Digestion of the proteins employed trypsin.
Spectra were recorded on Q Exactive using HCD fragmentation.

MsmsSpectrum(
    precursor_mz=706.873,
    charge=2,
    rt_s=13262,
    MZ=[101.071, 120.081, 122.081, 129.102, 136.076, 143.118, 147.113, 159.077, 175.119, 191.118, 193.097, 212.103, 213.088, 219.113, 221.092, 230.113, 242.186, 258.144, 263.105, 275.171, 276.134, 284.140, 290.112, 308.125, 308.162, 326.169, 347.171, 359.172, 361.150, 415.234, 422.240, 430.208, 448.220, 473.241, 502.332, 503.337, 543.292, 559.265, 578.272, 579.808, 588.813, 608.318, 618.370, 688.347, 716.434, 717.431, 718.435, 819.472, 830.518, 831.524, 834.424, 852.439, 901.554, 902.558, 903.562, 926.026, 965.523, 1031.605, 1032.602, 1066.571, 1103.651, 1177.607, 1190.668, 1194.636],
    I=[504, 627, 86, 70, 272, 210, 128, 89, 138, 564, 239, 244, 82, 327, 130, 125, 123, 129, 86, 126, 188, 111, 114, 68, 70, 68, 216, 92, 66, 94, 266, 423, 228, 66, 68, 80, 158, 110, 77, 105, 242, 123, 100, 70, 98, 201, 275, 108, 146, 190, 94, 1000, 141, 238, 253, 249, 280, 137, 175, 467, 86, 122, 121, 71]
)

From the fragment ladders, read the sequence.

A precursor at m/z 706.873 with charge 2+ means a neutral mass of 1411.731 Da.

y series, reading in from the C-terminus, initial value water plus a proton (19.018):
y1 147.113: +128.095 = K
y2 275.171: +128.058 = Q
y3 422.240: +147.069 = F
y4 608.318: +186.078 = W
y6 852.439: +244.121 = possibly F + P, or L/I + M (order not shown)
y7 965.523: +113.084 = L/I
y8 1066.571: +101.048 = T
y9 1194.636: +128.065 = Q
Gap between the last y ion and the whole peptide (MH+): 218.10 = possibly A + F (order not shown)

Starting from a proton (1.007), the b series reads from the N-terminus:
b2 219.113: +218.106 = possibly A + F (order not shown)
b3 347.171: +128.058 = Q
b4 448.220: +101.049 = T

Combined: [gap 218.106]QTL[gap 244.121]WFQK. These steps give only the mass of each gap. L = Leu or Ile.

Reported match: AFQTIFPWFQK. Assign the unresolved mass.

218.106: AF, 218.106 by calculation
244.121: FP, 244.121 by calculation
The whole peptide comes to 1411.729 Da, against 1411.731 measured.

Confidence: 99%
Fragment assignments:
  101.071 imm Q
  120.081 imm F
  129.102 y1-H2O
  147.113 y1
  191.118 a2
  212.103 internal QT-H2O
  219.113 b2
  230.113 internal QT
  258.144 y2-NH3
  275.171 y2
  276.134 internal FQ
  284.140 internal PW
  347.171 b3
  422.240 y3
  430.208 b4-H2O
  448.220 b4
  543.292 b5-H2O
  559.265 internal PWFQ
  578.272 internal FPWF
  588.813 y9-H2O++
  608.318 y4
  688.347 y5-NH3
  852.439 y6
  965.523 y7
  1066.571 y8
  1177.607 y9-NH3
  1194.636 y9